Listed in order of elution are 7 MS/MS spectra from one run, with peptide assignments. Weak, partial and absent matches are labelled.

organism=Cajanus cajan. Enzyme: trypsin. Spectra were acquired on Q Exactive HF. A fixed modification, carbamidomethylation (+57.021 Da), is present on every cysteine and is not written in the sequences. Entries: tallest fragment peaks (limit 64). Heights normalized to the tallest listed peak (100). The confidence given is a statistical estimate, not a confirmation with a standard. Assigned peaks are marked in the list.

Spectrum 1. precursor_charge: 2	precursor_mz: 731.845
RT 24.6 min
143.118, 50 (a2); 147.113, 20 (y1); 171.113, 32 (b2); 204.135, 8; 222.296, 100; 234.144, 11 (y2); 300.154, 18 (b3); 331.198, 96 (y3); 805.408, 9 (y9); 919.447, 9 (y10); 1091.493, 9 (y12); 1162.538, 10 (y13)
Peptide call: AVEAGDNGGSSSVPSK at M+1 (99%)
Molecular formula: C58H96N18O26
Calculated mass: 1460.6743 Da
Share of listed intensity explained: 71%
Protein: Ras-related protein Rab11D (KK1_033415, A0A151RRA3)
Location: 182-197

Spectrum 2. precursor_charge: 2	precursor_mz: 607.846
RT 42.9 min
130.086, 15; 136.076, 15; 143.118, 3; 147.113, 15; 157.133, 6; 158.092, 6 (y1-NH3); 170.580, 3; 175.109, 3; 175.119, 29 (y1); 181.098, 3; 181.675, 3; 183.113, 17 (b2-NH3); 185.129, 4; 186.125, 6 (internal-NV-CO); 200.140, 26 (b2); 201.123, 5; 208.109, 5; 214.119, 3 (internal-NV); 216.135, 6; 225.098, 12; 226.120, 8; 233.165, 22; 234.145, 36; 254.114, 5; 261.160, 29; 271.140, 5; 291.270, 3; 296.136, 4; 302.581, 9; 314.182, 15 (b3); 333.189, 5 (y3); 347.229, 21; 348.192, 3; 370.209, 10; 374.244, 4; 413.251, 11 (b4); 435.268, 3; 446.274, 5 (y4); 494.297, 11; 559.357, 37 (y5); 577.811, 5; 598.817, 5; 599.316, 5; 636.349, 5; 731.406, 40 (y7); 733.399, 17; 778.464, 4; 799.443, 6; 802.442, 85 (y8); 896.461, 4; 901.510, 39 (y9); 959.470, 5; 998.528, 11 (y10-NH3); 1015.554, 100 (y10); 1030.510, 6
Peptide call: AKNVAGDIIGTR (99%)
Molecular formula: C51H91N17O17
Calculated mass: 1213.6779 Da
Share of listed intensity explained: 56%
Protein: Chlorophyll a-b binding protein, chloroplastic (KK1_020066, A0A151U9D6)
Location: 96-107

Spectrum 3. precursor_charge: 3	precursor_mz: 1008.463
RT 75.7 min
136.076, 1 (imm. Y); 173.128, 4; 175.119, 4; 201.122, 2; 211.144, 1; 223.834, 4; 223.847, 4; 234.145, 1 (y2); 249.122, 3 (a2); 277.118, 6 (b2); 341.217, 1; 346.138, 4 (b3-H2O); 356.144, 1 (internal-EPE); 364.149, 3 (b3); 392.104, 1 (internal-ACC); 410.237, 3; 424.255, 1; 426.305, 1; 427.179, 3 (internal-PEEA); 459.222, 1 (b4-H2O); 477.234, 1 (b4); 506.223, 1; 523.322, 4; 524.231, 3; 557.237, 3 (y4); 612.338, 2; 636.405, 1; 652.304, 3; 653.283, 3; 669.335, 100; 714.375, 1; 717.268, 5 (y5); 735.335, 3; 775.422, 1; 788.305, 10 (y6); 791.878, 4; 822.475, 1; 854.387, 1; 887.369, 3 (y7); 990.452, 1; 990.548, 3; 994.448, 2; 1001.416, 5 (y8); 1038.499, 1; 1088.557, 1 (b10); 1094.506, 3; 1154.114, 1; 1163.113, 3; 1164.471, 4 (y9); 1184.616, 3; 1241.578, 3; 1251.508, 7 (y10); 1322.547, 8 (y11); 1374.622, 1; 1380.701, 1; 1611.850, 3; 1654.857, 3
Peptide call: FESILGSKPEPEEASVASYNVACCYSK at M+1 (99%)
Molecular formula: C131H200N32O46S2
Calculated mass: 3021.3736 Da
Share of listed intensity explained: 29%
Protein: PDZ domain-containing protein (KK1_021095, A0A151UC28)
Location: 242-268

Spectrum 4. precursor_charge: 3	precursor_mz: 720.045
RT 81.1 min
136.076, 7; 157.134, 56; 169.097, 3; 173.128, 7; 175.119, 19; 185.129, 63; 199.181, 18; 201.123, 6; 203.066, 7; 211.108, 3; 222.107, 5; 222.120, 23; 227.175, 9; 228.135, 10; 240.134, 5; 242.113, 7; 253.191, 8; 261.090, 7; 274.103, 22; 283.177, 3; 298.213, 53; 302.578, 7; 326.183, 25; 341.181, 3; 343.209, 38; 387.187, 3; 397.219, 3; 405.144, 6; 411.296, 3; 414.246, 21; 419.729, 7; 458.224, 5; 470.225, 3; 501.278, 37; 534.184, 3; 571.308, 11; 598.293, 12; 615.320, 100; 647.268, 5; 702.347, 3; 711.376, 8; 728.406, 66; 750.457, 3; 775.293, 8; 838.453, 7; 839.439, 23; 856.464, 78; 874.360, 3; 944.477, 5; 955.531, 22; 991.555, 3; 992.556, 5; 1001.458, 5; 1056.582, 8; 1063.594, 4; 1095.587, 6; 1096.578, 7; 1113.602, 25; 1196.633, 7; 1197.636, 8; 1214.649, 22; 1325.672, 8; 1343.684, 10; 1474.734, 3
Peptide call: unassigned

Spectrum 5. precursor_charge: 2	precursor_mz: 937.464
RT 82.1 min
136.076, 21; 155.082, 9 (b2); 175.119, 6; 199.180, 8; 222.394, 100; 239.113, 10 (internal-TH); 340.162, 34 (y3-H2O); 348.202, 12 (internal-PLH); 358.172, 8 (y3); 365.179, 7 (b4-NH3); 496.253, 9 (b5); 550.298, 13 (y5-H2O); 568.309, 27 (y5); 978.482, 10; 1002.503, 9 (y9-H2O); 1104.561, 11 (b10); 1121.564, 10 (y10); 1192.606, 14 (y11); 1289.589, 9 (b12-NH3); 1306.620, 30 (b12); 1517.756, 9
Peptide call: GPLNNWATHLSDPLHTT (90%)
Molecular formula: C83H124N24O26
Calculated mass: 1872.9119 Da
Share of listed intensity explained: 58%
Protein: Chlorophyll a-b binding protein, chloroplastic (KK1_024397, A0A151SGA6)
Location: 214-230

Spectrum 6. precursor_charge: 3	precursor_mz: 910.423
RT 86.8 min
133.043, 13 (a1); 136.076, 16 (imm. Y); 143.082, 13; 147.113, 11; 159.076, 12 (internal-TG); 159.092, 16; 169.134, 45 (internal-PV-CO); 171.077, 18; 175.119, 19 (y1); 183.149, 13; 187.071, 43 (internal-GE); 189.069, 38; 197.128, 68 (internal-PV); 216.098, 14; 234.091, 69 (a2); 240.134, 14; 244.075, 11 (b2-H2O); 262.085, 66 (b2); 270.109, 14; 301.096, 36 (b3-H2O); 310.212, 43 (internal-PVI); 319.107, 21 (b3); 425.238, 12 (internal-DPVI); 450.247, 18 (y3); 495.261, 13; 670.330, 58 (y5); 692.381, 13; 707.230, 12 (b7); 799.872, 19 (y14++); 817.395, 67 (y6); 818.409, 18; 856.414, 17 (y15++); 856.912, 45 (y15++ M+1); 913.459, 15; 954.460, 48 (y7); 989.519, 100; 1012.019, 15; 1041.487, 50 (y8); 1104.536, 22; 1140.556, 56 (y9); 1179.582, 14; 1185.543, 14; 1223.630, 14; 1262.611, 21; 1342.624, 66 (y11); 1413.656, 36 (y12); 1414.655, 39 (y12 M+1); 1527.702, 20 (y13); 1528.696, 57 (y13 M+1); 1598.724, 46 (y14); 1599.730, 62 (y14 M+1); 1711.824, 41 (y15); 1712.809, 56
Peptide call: CTGEGSDPVILANASDVSHFGYFQR at M+2 (99%)
Molecular formula: C118H175N33O40S
Calculated mass: 2726.2395 Da
Share of listed intensity explained: 73%
Protein: VAMP-like protein YKT61 (KK1_015005, A0A151SXL1)
Location: 11-35

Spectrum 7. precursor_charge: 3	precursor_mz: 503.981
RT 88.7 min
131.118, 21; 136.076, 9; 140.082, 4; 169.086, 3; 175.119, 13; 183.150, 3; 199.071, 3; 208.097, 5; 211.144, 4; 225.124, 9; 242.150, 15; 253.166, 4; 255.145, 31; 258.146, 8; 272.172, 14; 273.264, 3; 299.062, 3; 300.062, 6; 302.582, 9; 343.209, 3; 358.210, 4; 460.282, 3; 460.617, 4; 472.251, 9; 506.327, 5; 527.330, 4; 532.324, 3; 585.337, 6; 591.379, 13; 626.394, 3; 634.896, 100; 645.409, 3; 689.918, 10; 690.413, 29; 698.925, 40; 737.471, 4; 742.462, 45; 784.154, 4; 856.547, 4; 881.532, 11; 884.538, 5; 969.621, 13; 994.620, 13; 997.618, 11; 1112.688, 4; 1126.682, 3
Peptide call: unknown